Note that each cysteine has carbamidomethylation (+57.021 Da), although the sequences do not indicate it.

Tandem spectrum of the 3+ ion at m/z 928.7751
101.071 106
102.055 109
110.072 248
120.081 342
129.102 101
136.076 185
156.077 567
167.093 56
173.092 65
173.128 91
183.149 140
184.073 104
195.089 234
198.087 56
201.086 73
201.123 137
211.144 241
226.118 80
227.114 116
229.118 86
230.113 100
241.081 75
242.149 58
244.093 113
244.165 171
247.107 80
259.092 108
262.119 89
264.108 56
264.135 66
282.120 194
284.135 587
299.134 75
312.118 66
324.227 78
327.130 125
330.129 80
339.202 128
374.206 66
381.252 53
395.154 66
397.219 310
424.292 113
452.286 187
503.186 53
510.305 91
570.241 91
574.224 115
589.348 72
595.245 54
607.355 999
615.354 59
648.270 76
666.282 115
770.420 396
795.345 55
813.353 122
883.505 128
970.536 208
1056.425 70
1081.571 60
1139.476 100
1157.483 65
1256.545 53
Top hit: GHSPSEAFNETVEEATQSLYPLIGAH
Assignment confidence: secure
Close rivals: none
Precursor mass error: -0.1 ppm; Bonds covered: 16 of 25; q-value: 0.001; Organism: Neurospora crassa; Peptide ends: one end was not made by the enzyme; Stretches of unproven order: G1-H2, P4-E6, N9-T11, E13-Q17
Peak labels: 101.071: imm(Q), 102.055: imm(E), 110.072: imm(H), 120.081: imm(F), 136.076: imm(Y), 156.077: y1, 167.093: a2, 173.092: AT internal, 173.128: TV-CO internal, 183.149: PL-CO internal, 195.089: b2, 201.086: EA internal, 201.123: TV internal, 211.144: PL internal, 227.114: y2, 229.118: VE internal, 230.113: TQ internal, 241.081: EE-H2O internal, 242.149: IGA internal, 244.093: NE internal, 259.092: EE internal, 262.119: FN internal, 264.108: b3-H2O, 282.120: b3, 284.135: y3, 312.118: EEA-H2O internal, 324.227: PLI internal, 330.129: EEA internal, 374.206: LYP internal, 381.252: PLIG internal, 397.219: y4, 452.286: PLIGA internal, 510.305: y5, 570.241: b11-H2O²⁺, 595.245: b6, 607.355: y6, 648.270: b7-H2O, 666.282: b7, 770.420: y7, 795.345: b8-H2O, 813.353: b8, 883.505: y8, 970.536: y9, 1081.571: y10-NH3, 1139.476: b11-H2O, 1157.483: b11, 1256.545: b12

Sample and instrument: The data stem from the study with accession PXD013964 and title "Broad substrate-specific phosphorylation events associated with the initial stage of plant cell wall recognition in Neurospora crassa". Taxonomy: Neurospora crassa. The sample: strain: FGSC 2489; genotype: wild type; medium: Vogel's salts, pre-grown on 2% sucrose; treatment: glucomannodextrins; dose: 2 mM; time: 2 minute. Digested with trypsin. The instrument in this experiment was Q Exactive.